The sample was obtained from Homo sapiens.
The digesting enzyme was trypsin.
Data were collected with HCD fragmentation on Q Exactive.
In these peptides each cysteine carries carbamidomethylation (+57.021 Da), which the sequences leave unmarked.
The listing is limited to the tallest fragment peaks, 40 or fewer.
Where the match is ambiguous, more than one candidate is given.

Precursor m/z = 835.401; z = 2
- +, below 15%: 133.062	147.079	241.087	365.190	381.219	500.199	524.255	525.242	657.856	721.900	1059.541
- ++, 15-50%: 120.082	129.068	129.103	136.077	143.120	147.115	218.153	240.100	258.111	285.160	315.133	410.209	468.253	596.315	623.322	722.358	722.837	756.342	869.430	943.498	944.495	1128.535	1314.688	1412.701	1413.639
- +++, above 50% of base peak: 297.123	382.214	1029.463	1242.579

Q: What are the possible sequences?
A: EQGINVCLCQSYAK [near certain]

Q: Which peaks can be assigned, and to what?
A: 129.103: y1-H2O, 136.077: Y immonium, 147.115: y1, 218.153: y2, 240.100: b2-H2O, 241.087: b2-NH3, 258.111: b2, 285.160: internal-GIN, 297.123: b3-H2O, 315.133: b3, 381.219: y3, 410.209: b4-H2O, 468.253: y4, 524.255: b5-H2O, 525.242: b5-NH3, 596.315: y5, 623.322: b6-H2O, 756.342: y6, 869.430: y7, 1029.463: y8, 1128.535: y9, 1242.579: y10, 1412.701: y12

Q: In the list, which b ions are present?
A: b2 and b3.

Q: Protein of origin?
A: Aspartate aminotransferase, mitochondrial (GOT2, P00505), residues 266 to 279.

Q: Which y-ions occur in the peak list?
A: y1, y2, y3, y4, y5, y6, y7, y8, y9, y10 and y12.

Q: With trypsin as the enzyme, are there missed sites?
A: No site was missed.